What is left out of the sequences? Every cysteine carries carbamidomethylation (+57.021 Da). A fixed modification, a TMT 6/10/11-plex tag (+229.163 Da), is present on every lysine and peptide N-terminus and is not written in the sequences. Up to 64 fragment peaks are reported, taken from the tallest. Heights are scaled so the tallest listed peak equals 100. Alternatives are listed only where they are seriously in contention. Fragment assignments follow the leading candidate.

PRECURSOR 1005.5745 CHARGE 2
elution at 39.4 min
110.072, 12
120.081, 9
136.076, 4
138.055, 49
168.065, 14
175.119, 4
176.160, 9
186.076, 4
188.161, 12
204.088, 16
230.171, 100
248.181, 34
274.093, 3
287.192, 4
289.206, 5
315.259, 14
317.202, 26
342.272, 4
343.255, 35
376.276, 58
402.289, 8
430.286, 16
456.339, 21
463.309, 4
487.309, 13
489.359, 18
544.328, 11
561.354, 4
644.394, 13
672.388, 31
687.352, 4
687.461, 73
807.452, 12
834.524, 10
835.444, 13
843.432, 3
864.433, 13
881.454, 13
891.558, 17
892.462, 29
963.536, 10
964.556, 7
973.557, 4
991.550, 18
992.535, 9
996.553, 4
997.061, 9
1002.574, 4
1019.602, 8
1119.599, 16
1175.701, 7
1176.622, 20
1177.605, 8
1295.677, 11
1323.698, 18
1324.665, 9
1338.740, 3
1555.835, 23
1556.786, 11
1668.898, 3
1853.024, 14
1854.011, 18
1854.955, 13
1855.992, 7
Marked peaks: 376.28 is y(1) +K | 489.36 is y(2) +I | 687.46 is y(4) +PT | 834.52 is y(5) +F | 891.56 is y(6) +G | 1019.60 is y(7) +Q | 1175.70 is y(9) +GV | 317.20 is b(1) +S | 430.29 is b(2) +L | 487.31 is b(3) +G | 544.33 is b(4) +G | 672.39 is b(5) +Q | 835.44 is b(6) +Y | 892.46 is b(7) +G | 991.55 is b(8) +V | 1119.60 is b(9) +Q | 1176.62 is b(10) +G | 1323.70 is b(11) +F | 1002.57 is y(7)-NH3 | 289.21 is a(1) | 402.29 is a(2) | 644.39 is a(5) | 807.45 is a(6) | 997.06 is prec-NH3++ | 120.08 is imm. F | 136.08 is imm. Y | 230.17 is whole tag
Plausible peptides: {"SLGGQYGVQGFPTIK": 0.99}
Matched intensity: 57%
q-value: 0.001
Source protein: Protein disulfide-isomerase A6 (PDIA6, Q15084)
Residues: 88-102
Neutral mass: 2009.134 Da
Cleavage: one end was not made by the enzyme

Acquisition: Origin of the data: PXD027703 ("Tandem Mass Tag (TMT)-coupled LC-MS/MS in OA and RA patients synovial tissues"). Material from Homo sapiens was analysed. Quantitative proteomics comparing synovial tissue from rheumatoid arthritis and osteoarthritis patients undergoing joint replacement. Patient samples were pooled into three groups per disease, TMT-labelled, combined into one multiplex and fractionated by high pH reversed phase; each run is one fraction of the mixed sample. Sample conditions: run type: fraction series; material: synovial tissue; mixed groups: rheumatoid arthritis pools and osteoarthritis pools; extract: high pH reversed-phase peptide fraction. Peptides were produced with trypsin as the protease. The measurements used Q Exactive as the mass spectrometer and HCD for fragmentation.